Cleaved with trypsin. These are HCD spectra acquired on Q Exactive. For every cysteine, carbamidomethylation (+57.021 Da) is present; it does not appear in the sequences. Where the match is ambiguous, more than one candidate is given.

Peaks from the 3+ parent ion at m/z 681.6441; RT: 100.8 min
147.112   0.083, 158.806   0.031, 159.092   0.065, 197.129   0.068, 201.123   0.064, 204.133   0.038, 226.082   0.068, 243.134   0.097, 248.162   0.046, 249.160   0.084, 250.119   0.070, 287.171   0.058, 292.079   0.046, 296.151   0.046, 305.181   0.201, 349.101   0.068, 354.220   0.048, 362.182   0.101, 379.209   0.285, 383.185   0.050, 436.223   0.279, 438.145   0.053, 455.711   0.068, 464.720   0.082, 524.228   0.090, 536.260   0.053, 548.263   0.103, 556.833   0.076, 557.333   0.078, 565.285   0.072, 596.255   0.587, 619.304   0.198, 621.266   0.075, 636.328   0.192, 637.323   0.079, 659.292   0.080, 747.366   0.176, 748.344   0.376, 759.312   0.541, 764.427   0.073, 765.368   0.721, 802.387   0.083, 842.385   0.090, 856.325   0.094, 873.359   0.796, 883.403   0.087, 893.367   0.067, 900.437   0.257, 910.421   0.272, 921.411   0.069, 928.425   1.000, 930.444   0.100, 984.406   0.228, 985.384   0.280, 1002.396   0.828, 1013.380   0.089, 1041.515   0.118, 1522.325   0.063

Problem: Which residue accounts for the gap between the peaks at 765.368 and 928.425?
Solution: A difference of 163.057 is observed; it matches tyrosine (Y), residue mass 163.063.

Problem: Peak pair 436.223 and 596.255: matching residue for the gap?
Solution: Spacing 160.032 -> cysteine (C) with carbamidomethylation, residue mass 160.031.

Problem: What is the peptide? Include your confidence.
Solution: QLHWAEYIENYCMGTK, very strong, 99%

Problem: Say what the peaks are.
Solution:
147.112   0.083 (y1+), 158.806   0.031 (unknown), 159.092   0.065 (imm(W)), 197.129   0.068 (unknown), 201.123   0.064 (unknown), 204.133   0.038 (unknown), 226.082   0.068 (unknown), 243.134   0.097 (internal IE), 248.162   0.046 (y2+), 249.160   0.084 (unknown), 250.119   0.070 (unknown), 287.171   0.058 (y3-H2O+), 292.079   0.046 (internal CM), 296.151   0.046 (unknown), 305.181   0.201 (y3+), 349.101   0.068 (internal CMG), 354.220   0.048 (unknown), 362.182   0.101 (b3-NH3+), 379.209   0.285 (b3+), 383.185   0.050 (b6++), 436.223   0.279 (y4+), 438.145   0.053 (internal NYC), 455.711   0.068 (b7-H2O++), 464.720   0.082 (b7++), 524.228   0.090 (internal HWAE), 536.260   0.053 (unknown), 548.263   0.103 (b4-NH3+), 556.833   0.076 (unknown), 557.333   0.078 (unknown), 565.285   0.072 (b4+), 596.255   0.587 (y5+), 619.304   0.198 (b5-NH3+), 621.266   0.075 (unknown), 636.328   0.192 (b5+), 637.323   0.079 (unknown), 659.292   0.080 (unknown), 747.366   0.176 (b6-H2O+), 748.344   0.376 (b6-NH3+), 759.312   0.541 (y6+), 764.427   0.073 (unknown), 765.368   0.721 (b6+), 802.387   0.083 (unknown), 842.385   0.090 (unknown), 856.325   0.094 (y7-NH3+), 873.359   0.796 (y7+), 883.403   0.087 (unknown), 893.367   0.067 (unknown), 900.437   0.257 (a7+), 910.421   0.272 (b7-H2O+), 921.411   0.069 (unknown), 928.425   1.000 (b7+), 930.444   0.100 (unknown), 984.406   0.228 (y8-H2O+), 985.384   0.280 (y8-NH3+), 1002.396   0.828 (y8+), 1013.380   0.089 (unknown), 1041.515   0.118 (b8+), 1522.325   0.063 (unknown)

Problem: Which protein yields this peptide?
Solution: Fatty acyl-CoA reductase 1 (Far1, Q922J9), residues 427 to 442.